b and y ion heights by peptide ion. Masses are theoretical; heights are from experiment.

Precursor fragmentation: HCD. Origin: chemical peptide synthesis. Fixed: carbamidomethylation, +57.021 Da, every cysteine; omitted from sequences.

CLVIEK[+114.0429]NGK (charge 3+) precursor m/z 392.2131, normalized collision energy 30
```text
147.113: 220 [y1]
204.134: 330 [y2]
274.122: 949 [b2]
280.661: 50 [y4++]
318.177: 450 [y3]
373.190: 999 [b3]
401.725: 70 [y6++]
451.259: 60 [y7++]
486.274: 240 [b4]
560.315: 240 [y4]
615.317: 140 [b5]
689.358: 280 [y5]
802.442: 140 [y6]
```

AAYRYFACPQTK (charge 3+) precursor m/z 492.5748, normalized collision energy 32
```text
143.081: 210 [b2]
147.113: 280 [y1]
237.140: 50 [y4++]
248.160: 310 [y2]
317.155: 50 [y5++]
376.219: 70 [y3]
462.246: 80 [b4]
473.272: 999 [y4]
585.790: 70 [y9++]
625.309: 160 [b5]
633.302: 260 [y5]
667.322: 839 [y10++]
702.840: 569 [y11++]
704.340: 250 [y6]
772.378: 400 [b6]
843.415: 400 [b7]
```

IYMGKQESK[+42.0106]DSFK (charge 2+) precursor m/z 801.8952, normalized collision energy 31
```text
147.113: 210 [y1]
277.155: 919 [b2]
294.181: 120 [y2]
381.213: 300 [y3]
496.240: 90 [y4]
569.791: 80 [y9++]
598.301: 370 [y10++]
663.822: 999 [y11++]
745.353: 609 [y12++]
753.378: 350 [y6]
882.420: 470 [y7]
1010.479: 739 [y8]
1138.574: 160 [y9]
1195.595: 749 [y10]
1326.636: 559 [y11]
```

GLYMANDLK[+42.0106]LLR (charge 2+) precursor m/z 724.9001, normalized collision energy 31
```text
171.113: 60 [b2]
175.119: 130 [y1]
288.203: 110 [y2]
334.176: 390 [b3]
401.287: 140 [y3]
465.217: 20 [b4]
536.254: 20 [b5]
558.316: 20 [y9++]
571.393: 170 [y4]
639.847: 20 [y10++]
684.477: 250 [y5]
799.504: 200 [y6]
913.547: 589 [y7]
984.584: 999 [y8]
1115.624: 529 [y9]
1278.688: 130 [y10]
```

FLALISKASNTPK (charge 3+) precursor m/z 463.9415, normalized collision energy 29
```text
147.113: 130 [y1]
244.166: 200 [y2]
261.160: 250 [b2]
332.197: 60 [b3]
373.214: 60 [y7++]
416.730: 150 [y8++]
473.272: 330 [y9++]
529.814: 270 [y10++]
546.288: 80 [y5]
565.332: 999 [y11++]
617.325: 250 [y6]
621.874: 330 [y12++]
745.420: 130 [y7]
832.452: 460 [y8]
945.536: 170 [y9]
```

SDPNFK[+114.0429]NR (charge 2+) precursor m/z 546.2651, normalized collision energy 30
```text
175.119: 50 [y1]
203.066: 50 [b2]
289.162: 50 [y2]
396.709: 10 [y5++]
445.236: 999 [y6++]
502.749: 20 [y7++]
531.300: 100 [y3]
561.230: 10 [b5]
678.368: 170 [y4]
792.411: 160 [y5]
803.368: 30 [b6]
889.464: 180 [y6]
```

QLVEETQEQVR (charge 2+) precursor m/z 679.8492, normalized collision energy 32
```text
175.119: 210 [y1]
242.150: 430 [b2]
274.187: 110 [y2]
341.218: 220 [b3]
380.701: 20 [y6++]
402.246: 180 [y3]
470.261: 20 [b4]
531.289: 240 [y4]
659.347: 290 [y5]
760.395: 649 [y6]
889.437: 609 [y7]
1018.480: 999 [y8]
1117.548: 909 [y9]
1230.632: 60 [y10]
```

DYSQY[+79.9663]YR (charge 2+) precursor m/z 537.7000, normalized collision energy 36
```text
175.119: 170 [y1]
279.098: 110 [b2]
338.182: 150 [y2]
366.130: 20 [b3]
581.212: 390 [y3]
709.271: 160 [y4]
796.303: 999 [y5]
```

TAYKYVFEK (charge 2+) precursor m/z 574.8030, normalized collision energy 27
```text
147.113: 350 [y1]
173.092: 420 [b2]
276.155: 140 [y2]
336.155: 110 [b3]
407.229: 50 [y6++]
423.224: 240 [y3]
464.250: 40 [b4]
488.761: 999 [y7++]
522.292: 140 [y4]
524.279: 420 [y8++]
627.314: 100 [b5]
685.356: 649 [y5]
726.382: 160 [b6]
813.451: 500 [y6]
873.451: 120 [b7]
976.514: 739 [y7]
1002.493: 150 [b8]
1047.551: 60 [y8]
```

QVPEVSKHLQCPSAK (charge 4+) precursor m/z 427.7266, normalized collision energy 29
```text
147.113: 350 [y1]
201.621: 70 [y4++]
218.150: 120 [y2]
228.134: 80 [b2]
305.182: 120 [y3]
402.235: 470 [y4]
418.892: 40 [y11+++]
436.224: 240 [b11+++]
470.737: 200 [y8++]
494.257: 999 [y13+++]
534.785: 80 [y9++]
562.265: 220 [y5]
578.301: 500 [y10++]
627.835: 400 [y11++]
690.324: 170 [y6]
692.356: 340 [y12++]
740.882: 80 [y13++]
803.408: 160 [y7]
940.467: 160 [y8]
```

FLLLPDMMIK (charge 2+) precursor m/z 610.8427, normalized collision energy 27
```text
147.113: 40 [y1]
260.197: 20 [y2]
261.160: 679 [b2]
367.682: 50 [y6++]
374.244: 509 [b3]
391.237: 20 [y3]
424.224: 10 [y7++]
487.328: 40 [b4]
522.278: 70 [y4]
637.305: 10 [y5]
734.358: 999 [y6]
847.442: 470 [y7]
960.526: 899 [y8]
1073.610: 50 [y9]
```

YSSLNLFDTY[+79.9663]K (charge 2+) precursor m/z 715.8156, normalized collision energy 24
```text
147.113: 40 [y1]
251.103: 380 [b2]
338.135: 140 [b3]
390.142: 90 [y2]
451.219: 80 [b4]
490.710: 20 [y7++]
491.190: 190 [y3]
547.252: 70 [y8++]
565.262: 120 [b5]
590.768: 170 [y9++]
606.217: 410 [y4]
634.284: 100 [y10++]
678.346: 150 [b6]
753.286: 999 [y5]
825.414: 40 [b7]
866.370: 500 [y6]
940.441: 40 [b8]
980.412: 929 [y7]
1093.497: 250 [y8]
1180.529: 689 [y9]
1267.561: 250 [y10]
```

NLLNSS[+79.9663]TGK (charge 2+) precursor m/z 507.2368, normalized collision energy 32
```text
147.113: 440 [y1]
204.134: 110 [y2]
228.134: 999 [b2]
305.182: 410 [y3]
341.218: 390 [b3]
472.180: 50 [y4]
559.212: 80 [y5]
673.255: 559 [y6]
786.339: 879 [y7]
```